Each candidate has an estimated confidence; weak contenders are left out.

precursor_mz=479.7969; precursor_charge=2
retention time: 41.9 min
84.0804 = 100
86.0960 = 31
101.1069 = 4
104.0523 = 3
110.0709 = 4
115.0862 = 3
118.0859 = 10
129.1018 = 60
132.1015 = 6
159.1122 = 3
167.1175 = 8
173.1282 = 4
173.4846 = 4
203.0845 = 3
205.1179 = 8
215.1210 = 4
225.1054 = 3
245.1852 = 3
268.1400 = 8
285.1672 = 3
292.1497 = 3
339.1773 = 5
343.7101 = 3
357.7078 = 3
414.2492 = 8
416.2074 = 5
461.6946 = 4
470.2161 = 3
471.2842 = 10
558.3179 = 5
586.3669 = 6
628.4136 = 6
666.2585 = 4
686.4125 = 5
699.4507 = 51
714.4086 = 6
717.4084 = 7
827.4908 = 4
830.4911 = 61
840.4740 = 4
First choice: KMAGRAVLL
Certainty: 0.99
Cleavages seen: 5 of 8; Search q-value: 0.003; Organism: Homo sapiens; Measured neutral mass: 957.579 Da; Residues whose order the peaks leave open: G4-V7
Annotation:
ion	m/z
immonium K-NH3	84.08
immonium L/I	86.10
a1	101.11
immonium M	104.05
y1	132.10
internal MA	203.08
y2	245.19
internal AGR	285.17
b7^2	357.71
b8^2	414.25
internal MAGR	416.21
prec-NH3^2	471.28
y6	628.41
a7	686.41
y7	699.45
b7	714.41
b8	827.49
y8	830.49

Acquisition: The sample under study is from Homo sapiens. Recorded for this sample: run type: fraction series; strain: SK-N-MC expressing HLA-A*02:01; material: cells; health: Ewing sarcoma; treatment: interferon gamma; dose: 100 IU/mL; time: 24 h; extract: HLA class I peptides (bb7.2 immunoprecipitation); fraction: 9. Sample preparation did not include digestion with a protease. The spectra come from Orbitrap Fusion, and fragmentation was by HCD.